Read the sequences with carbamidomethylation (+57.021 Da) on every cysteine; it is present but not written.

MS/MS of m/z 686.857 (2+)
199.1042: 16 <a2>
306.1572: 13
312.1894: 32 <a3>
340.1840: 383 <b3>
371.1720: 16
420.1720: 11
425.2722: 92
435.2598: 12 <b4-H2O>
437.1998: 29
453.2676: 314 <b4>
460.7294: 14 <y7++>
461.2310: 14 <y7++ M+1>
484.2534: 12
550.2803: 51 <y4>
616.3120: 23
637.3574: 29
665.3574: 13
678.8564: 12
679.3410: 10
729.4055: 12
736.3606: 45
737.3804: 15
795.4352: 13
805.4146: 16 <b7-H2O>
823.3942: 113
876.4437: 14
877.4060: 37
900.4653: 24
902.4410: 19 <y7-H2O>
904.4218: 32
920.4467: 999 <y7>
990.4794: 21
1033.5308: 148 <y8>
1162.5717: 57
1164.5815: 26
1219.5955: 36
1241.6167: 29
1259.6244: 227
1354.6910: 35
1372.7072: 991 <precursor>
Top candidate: EPLICPLCRSK
Probability correct: 75%
Other contenders: EPLIPCLCRSK (10%)
Two adjacent residues could be the other way round.
Neutral mass: 1371.699 Da

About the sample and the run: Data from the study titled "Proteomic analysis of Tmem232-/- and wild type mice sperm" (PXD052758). Origin (species): Mus musculus. Sample details: material: sperm from caudal epididymis; time: 8 weeks old; multiplexed genotypes: Tmem232 knockout and wild type. Protein digestion was performed with trypsin. Acquisition instrument: timsTOF Pro. The software merged each recognised isotope cluster into one peak at charge 1.